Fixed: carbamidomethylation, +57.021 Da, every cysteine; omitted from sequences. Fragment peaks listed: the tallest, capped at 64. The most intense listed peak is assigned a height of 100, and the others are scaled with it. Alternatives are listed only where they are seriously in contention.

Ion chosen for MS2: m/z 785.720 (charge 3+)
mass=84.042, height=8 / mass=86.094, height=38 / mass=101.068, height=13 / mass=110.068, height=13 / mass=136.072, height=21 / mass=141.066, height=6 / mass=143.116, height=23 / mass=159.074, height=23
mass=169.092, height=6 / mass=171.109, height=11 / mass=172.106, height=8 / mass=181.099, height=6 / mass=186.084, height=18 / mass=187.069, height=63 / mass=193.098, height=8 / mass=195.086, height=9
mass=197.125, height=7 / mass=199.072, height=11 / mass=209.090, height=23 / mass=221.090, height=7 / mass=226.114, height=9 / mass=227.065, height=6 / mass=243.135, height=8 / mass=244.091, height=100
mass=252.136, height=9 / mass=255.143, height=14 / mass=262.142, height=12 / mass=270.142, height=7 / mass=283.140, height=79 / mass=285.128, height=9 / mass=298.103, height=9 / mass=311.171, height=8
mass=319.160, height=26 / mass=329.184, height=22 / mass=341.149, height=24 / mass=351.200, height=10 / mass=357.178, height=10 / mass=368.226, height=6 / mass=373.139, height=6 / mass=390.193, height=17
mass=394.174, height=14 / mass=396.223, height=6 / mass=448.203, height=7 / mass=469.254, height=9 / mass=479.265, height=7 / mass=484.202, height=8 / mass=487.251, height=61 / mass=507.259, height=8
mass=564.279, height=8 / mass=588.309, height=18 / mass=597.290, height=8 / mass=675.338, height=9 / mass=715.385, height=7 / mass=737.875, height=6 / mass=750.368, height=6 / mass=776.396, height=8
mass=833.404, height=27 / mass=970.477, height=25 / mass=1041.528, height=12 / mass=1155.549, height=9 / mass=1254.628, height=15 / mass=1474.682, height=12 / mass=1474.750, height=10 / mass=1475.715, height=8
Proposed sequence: DAGIEPGQIGYVNAHGTSTPAGDK (confidence 0.99)
Bond coverage: 16 of 23
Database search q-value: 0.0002
Neutral mass: 2354.138 Da
Order not shown by the fragments: D1-A2, E5-I9, G10-Y11, D23-K24
Peaks accounted for: 86.09 [imm. L/I]; 159.07 [a2]; 187.07 [b2]; 193.10 [int(GY-CO)]; 195.09 [int(HG)]; 221.09 [int(GY)]; 243.14 [int(IE)]; 244.09 [b3]; 252.14 [int(TPA-H2O)]; 262.14 [y2]; 270.14 [int(TPA)]; 283.14 [int(PGQ)]; 319.16 [y3]; 329.18 [a4]; 341.15 [int(PAGD)]; 357.18 [b4]; 390.19 [y4]; 396.22 [int(PGQI)]; 469.25 [y5-H2O]; 487.25 [y5]; 588.31 [y6]; 675.34 [y7]; 737.88 [y15++]; 750.37 [b8-H2O]; 776.40 [y8]; 833.40 [y9]; 970.48 [y10]; 1041.53 [y11]; 1155.55 [y12]; 1254.63 [y13]; 1474.68 [y15]

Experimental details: Digestion: trypsin.